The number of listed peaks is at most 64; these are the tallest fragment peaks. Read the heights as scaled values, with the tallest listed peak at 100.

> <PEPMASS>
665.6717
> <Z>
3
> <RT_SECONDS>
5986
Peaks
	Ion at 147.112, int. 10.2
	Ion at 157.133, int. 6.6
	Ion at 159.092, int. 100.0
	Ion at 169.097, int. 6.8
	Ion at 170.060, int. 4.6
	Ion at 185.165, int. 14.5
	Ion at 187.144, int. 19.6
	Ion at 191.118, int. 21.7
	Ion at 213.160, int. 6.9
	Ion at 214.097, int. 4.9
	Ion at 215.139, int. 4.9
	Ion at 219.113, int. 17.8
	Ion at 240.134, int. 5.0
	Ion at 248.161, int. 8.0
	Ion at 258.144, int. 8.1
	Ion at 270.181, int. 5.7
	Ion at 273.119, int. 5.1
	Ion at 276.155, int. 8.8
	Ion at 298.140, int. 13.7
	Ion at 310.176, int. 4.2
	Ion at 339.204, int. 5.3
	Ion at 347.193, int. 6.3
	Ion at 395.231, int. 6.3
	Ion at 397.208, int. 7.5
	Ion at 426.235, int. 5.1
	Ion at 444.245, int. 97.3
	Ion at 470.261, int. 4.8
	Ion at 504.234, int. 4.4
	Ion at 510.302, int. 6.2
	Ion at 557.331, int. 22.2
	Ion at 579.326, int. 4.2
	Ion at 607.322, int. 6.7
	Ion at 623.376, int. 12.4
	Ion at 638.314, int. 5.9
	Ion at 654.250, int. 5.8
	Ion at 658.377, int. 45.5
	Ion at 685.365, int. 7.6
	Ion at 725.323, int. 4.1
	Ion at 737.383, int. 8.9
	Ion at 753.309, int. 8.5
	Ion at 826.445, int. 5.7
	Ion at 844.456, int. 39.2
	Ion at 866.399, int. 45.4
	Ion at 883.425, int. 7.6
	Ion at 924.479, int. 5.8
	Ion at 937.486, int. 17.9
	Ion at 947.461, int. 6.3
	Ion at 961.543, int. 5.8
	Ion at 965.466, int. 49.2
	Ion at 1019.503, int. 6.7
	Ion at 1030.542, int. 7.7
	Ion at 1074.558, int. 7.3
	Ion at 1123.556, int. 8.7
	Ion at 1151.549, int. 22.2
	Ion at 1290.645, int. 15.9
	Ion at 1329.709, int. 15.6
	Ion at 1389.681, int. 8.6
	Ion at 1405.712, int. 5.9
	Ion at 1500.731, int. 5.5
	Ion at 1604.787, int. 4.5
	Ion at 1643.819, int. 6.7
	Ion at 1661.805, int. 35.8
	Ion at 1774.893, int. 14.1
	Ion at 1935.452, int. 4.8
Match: LVEQHGSDVWWTLPAEK (confidence 0.99)
Mods: none; Theoretical neutral mass: 1993.9898 Da; Precursor mass error: +1.7 ppm; Share of listed intensity explained: 63%; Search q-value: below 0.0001; From protein: Isoleucine--tRNA ligase, mitochondrial (Iars2, A0A0G2K261); Residues: 556-572; Precursor neutral mass: 1993.993 Da; Order not fixed by the main ion series: L1-V2, E3-Q4, G6-D8
Peak annotations:
y1 147.112
immonium W 159.092
PA internal 169.097
a2 185.165
TL-CO internal 187.144
b2 213.160
TL internal 215.139
y2-H2O 258.144
y2 276.155
PAE internal 298.140
y3 347.193
y4-H2O 426.235
y4 444.245
b4 470.261
y5 557.331
a5 579.326
b5 607.322
y6 658.377
y7-H2O 826.445
y7 844.456
b8 866.399
b9-H2O 947.461
b9 965.466
y8 1030.542
a10 1123.556
b10 1151.549
Probably mixed in: FAIGSQVSEHSIVQDFTK, 3+, precursor 665.01. Ions: b2 219.113, y2 248.161, y3 395.231, y5 638.314, y6 737.383, y9 1074.558, y14 1604.787, y15 1661.805, y16 1774.893

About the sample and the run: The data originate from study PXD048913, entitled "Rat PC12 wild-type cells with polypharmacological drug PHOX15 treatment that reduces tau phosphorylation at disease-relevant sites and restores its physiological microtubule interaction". The sample under study is from Rattus norvegicus. NGF-differentiated PC12 cells were lysed in 8 M urea, reduced, alkylated and digested with trypsin/Lys-C; phosphopeptides were enriched with TiO2. Nano-LC on a PepMap C18 column, 180 min gradient, Q Exactive, label-free quantification. Protease: trypsin. MS/MS acquired on Q Exactive.